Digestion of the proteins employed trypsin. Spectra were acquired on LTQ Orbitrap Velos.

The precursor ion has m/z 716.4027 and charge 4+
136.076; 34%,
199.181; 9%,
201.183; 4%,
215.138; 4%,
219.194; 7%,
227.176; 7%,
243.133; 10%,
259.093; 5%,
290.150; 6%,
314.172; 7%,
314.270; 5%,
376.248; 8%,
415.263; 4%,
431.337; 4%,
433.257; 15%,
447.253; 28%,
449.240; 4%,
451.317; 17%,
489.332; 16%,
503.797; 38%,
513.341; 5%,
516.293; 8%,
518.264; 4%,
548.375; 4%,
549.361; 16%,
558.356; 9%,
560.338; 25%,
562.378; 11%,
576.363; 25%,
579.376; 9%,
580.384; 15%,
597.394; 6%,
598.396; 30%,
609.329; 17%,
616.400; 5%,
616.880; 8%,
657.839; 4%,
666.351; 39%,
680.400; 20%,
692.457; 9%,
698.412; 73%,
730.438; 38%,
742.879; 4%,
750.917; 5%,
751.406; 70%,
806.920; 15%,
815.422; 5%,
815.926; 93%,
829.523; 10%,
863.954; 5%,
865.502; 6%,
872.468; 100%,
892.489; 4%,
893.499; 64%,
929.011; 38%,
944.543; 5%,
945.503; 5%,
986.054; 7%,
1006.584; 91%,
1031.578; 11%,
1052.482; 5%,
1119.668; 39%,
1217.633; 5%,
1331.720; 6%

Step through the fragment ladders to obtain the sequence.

The precursor at m/z 716.4027 with charge 4+ has a neutral mass of 2861.582 Da.

Beginning at water plus a proton (19.018), read the y ions from the C-terminus:
y1 451.317: +432.299 = K(+304.21)
y2 579.376: +128.059 = Q
y3 692.457: +113.081 = L/I
y4 829.523: +137.066 = H
y5 944.543: +115.020 = D
y6 1031.578: +87.035 = S
End of the y ladder to MH+: 1831.01 = an unresolved gap

We read the b series from the N-terminus, starting from a proton (1.007):
b1 376.248: +375.241 = A with the terminal +304.21
b2 489.332: +113.084 = L/I
b3 576.363: +87.031 = S
b5 730.438: +154.075 = perhaps G + P (order unknown)
b6 893.499: +163.061 = Y
b7 1006.584: +113.085 = L/I
b8 1119.668: +113.084 = L/I

Joining the ladders at b 1119.668 and y 1031.578: 712.35 = an unresolved gap

These singly charged ions give only part of the sequence: (+304.21)-ALS(154.075 Da)YLL(712.35 Da)SDHLQK(+304.21). Leu and Ile weigh the same, so both are written L.

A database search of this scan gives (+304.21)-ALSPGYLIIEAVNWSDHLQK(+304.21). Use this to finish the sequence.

Gap 154.075 -> PG (154.074)
Gap 712.35 -> IEAVNW (712.354)
Its calculated mass is 2861.590 Da, and the precursor gives 2861.582.

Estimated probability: 0.99
Fragment assignments:
451.32 y1
579.38 y2
692.46 y3
829.52 y4
415.26 y4^2+
944.54 y5
1031.58 y6
516.29 y6^2+
609.33 y7^2+
666.35 y8^2+
751.41 y10^2+
815.93 y11^2+
872.47 y12^2+
929.01 y13^2+
376.25 b1
489.33 b2
576.36 b3
730.44 b5
893.50 b6
1006.58 b7
1119.67 b8
657.84 y8-NH3^2+
806.92 y11-H2O^2+
863.95 y12-NH3^2+
558.36 b3-H2O
548.38 a3
865.50 a6
199.18 internal-LI-CO
215.14 internal-IE-CO
227.18 internal-LI
243.13 internal-IE
314.17 internal-IEA
136.08 immonium Y